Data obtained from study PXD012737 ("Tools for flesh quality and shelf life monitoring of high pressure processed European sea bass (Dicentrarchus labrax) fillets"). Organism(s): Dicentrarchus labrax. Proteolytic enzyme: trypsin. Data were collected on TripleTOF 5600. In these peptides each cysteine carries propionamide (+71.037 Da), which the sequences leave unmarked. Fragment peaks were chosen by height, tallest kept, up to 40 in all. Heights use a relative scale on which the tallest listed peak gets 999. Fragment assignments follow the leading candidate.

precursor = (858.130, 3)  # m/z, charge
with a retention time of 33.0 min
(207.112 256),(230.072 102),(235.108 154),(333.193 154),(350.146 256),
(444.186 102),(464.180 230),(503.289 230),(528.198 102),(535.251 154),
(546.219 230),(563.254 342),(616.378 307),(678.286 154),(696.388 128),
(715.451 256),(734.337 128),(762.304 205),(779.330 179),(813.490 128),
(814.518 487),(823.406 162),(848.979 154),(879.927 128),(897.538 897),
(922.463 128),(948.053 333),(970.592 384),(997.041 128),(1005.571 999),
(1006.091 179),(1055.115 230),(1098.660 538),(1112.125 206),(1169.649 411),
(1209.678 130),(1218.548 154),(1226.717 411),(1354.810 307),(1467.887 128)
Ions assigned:
| m/z | ion |
|---|---|
| 333.19 | y3 +GTR |
| 503.29 | y5 +GI |
| 616.38 | y6 +I |
| 715.45 | y7 +V |
| 814.52 | y8 +V |
| 970.59 | y10 +GV |
| 1098.66 | y11 +Q |
| 1226.72 | y12 +Q |
| 1354.81 | y13 +K |
| 1467.89 | y14 +L |
| 813.49 | y16^2 +SA |
| 897.54 | y18^2 +PA |
| 948.05 | y19^2 +T |
| 1005.57 | y20^2 +D |
| 1055.12 | y21^2 +V |
| 1112.13 | y22^2 +N |
| 1169.65 | y23^2 +D |
| 235.11 | b2 +SF |
| 464.18 | b4 +DN |
| 563.25 | b5 +V |
| 678.29 | b6 +D |
| 779.33 | b7 +T |
| 1218.55 | b12 |
| 879.93 | b17^2 |
| 1209.68 | y12-NH3 |
| 997.04 | y20-NH3^2 |
| 546.22 | b5-NH3 |
| 762.30 | b7-NH3 |
| 207.11 | a2 |
| 535.25 | a5 |
Match: SFDNVDTPASALKQQGVVVIGIGTR
Confidence: almost certain
Mods: none
Elemental formula: C112H186N32O37
Calculated monoisotopic mass: 2571.3657 Da
Share of listed intensity explained: 86%
Bond coverage: 17 of 24
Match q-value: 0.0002